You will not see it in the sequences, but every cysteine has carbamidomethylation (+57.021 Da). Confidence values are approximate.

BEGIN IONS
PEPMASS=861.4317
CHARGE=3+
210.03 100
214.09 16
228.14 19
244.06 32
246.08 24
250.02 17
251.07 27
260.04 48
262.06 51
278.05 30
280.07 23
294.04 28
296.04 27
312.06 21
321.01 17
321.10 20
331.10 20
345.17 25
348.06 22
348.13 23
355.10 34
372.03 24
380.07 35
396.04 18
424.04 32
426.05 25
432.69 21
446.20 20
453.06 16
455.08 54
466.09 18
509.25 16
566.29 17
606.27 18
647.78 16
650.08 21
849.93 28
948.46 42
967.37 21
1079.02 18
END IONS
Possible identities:
  NFHELDDVLPNIQVVDASEKDGK, probability 0.60
Precursor neutral mass: 2581.273 Da
Fragment annotation: y9 at 948.46

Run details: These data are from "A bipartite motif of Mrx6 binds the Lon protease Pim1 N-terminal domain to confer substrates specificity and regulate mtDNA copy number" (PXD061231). The specimen is from Saccharomyces cerevisiae. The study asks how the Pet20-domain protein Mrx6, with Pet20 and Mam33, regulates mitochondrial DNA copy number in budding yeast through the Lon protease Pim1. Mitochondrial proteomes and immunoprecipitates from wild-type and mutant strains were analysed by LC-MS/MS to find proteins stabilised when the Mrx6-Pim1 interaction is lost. Recorded for this sample: material: mitochondria. Protease: trypsin. Acquired on impact II. The software merged each recognised isotope cluster into one peak at charge 1.